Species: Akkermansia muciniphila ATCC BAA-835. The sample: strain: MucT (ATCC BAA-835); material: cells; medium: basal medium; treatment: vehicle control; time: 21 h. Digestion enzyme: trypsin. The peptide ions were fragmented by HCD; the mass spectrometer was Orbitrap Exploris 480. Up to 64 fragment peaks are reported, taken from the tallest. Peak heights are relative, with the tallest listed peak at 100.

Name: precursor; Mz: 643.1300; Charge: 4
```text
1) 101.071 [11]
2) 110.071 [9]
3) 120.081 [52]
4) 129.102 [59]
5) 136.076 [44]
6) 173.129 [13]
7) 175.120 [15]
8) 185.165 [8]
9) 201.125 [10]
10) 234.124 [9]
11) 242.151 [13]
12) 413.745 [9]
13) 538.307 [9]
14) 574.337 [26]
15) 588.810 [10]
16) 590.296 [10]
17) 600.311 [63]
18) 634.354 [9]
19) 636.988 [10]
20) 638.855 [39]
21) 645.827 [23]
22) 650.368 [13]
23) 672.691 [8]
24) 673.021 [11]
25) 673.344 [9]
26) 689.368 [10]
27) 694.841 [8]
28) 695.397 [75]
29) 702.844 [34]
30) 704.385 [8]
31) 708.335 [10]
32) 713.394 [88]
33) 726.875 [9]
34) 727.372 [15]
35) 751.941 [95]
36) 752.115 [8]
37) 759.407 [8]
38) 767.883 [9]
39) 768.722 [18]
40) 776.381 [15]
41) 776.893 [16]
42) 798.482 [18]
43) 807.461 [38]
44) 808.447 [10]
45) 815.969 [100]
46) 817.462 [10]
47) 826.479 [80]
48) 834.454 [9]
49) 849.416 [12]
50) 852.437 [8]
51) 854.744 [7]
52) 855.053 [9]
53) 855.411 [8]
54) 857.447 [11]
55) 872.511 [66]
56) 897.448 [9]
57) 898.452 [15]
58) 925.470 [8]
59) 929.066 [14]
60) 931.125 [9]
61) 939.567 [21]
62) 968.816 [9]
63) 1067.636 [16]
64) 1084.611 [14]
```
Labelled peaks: y1 (175.120) | y5 (650.368) | y9^2 (574.337) | y10^2 (638.855) | y11^2 (695.397) | y12^2 (751.941) | y13^2 (815.969) | y14^2 (872.511) | y15^2 (929.066) | b6 (600.311) | b7 (713.394) | b8 (826.479) | b8^2 (413.745) | b9 (939.567) | b10 (1067.636) | y13-17^2 (807.461) | a8 (798.482) | int(LQ) (242.151) | imm(Q) (101.071) | imm(Y) (136.076)
Proposed peptide: RGITGDILLQLLELRLDNVVYR - highly likely
Mods: none | Calculated monoisotopic mass: 2568.4752 Da | Mass error: +6.1 ppm | Cleavages seen: 10 of 21 | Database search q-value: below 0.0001 | Source protein: Small ribosomal subunit protein uS4 (rpsD, B2UNG3) | Location: 80-101 | Taxon: Akkermansia muciniphila | Measured neutral mass: 2568.491 Da | Order not shown by the fragments: R1-D6, L14-D17, N18-Y21